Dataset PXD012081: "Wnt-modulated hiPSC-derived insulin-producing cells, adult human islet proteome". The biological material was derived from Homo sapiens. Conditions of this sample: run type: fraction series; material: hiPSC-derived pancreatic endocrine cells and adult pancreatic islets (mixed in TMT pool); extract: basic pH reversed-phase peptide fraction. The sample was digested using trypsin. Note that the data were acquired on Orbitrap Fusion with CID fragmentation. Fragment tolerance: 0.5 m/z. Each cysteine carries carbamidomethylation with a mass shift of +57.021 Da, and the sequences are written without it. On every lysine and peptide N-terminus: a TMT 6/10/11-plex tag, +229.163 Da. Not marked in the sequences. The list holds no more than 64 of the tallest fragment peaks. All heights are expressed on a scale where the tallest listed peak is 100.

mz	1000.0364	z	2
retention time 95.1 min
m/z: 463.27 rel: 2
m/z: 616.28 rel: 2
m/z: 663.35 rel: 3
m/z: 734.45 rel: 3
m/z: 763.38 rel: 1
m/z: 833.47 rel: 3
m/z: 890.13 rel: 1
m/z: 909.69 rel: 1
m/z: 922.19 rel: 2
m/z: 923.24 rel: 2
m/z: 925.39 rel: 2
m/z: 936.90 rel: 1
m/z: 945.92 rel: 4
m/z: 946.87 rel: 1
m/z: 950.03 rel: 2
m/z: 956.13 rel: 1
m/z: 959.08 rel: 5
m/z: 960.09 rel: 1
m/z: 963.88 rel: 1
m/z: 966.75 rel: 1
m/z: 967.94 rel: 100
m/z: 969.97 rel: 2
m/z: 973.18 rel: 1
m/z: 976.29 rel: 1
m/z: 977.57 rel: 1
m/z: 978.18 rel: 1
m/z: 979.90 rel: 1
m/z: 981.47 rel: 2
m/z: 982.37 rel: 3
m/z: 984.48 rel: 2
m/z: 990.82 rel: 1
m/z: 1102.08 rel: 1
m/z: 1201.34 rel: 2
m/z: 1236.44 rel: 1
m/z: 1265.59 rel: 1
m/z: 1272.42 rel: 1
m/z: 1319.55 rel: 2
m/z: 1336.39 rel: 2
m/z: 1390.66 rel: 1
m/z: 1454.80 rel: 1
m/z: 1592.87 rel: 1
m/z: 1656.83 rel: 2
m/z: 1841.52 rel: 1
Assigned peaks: 663.35 is y4 | 734.45 is y5 | 833.47 is y6
Possible peptides:
  LTTAM[Oxidation]CNEVASLSK (very likely)
Monoisotopic mass: 1998.0531 Da | Precursor error: +2.6 ppm | Bonds covered: 3 of 13